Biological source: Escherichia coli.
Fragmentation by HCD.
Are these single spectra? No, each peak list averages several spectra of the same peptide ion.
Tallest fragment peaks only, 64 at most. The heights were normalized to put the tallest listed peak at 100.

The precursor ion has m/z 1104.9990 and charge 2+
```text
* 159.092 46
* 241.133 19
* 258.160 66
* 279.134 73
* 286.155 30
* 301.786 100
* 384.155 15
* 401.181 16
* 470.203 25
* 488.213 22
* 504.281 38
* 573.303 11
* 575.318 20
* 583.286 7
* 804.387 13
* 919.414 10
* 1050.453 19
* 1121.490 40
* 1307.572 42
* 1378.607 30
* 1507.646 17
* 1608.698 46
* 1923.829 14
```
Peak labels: 159.092 -> imm(W) | 258.160 -> a2 | 279.134 -> y2 | 286.155 -> b2 | 401.181 -> b3 | 470.203 -> b4-H2O | 488.213 -> b4 | 504.281 -> y4 | 575.318 -> y5 | 583.286 -> b5-H2O | 804.387 -> y7 | 919.414 -> y8 | 1050.453 -> y9 | 1121.490 -> y10 | 1307.572 -> y11 | 1378.607 -> y12 | 1507.646 -> y13 | 1608.698 -> y14 | 1923.829 -> y17
Peptide matches:
* WVDSITEAWAMDNDAPKPY	0.99
Formula: C100H141N23O32S
Monoisotopic mass: 2207.9834 Da